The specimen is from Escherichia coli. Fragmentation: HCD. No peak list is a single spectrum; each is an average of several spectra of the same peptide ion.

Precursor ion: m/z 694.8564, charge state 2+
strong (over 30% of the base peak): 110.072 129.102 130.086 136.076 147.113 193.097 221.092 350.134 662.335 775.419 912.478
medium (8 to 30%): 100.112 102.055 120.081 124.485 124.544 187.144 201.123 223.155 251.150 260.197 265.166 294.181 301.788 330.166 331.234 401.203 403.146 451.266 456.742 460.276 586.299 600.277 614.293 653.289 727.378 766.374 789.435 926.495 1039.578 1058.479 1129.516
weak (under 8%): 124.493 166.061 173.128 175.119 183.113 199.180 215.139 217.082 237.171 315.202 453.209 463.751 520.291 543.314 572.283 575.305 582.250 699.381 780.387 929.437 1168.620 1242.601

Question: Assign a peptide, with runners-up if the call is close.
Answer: {"GYEI(+14.02)HISDEALK": 0.99}

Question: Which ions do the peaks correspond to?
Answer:
102.06 Imm-E
110.07 Imm-H
129.10 y1-H2O
130.09 y1-NH3
136.08 Imm-Y
147.11 y1
173.13 internal-IS-CO
183.11 internal-IS-H2O
193.10 a2
201.12 internal-IS
221.09 b2
223.16 internal-HI-CO
237.17 internal-I(+14.02)H-CO
251.15 internal-HI
260.20 y2
265.17 internal-I(+14.02)H
331.23 y3
350.13 b3
403.15 internal-SDEA
453.21 internal-HISD
456.74 y8^2
460.28 y4
520.29 y9^2
575.31 y5
586.30 a5
614.29 b5
662.34 y6
699.38 a6
727.38 b6
775.42 y7
912.48 y8
929.44 b8
1039.58 y9
1058.48 b9
1129.52 b10
1168.62 y10
1242.60 b11

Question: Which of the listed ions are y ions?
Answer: y1, y2, y3, y4, y5, y6, y7, y8, y9 and y10.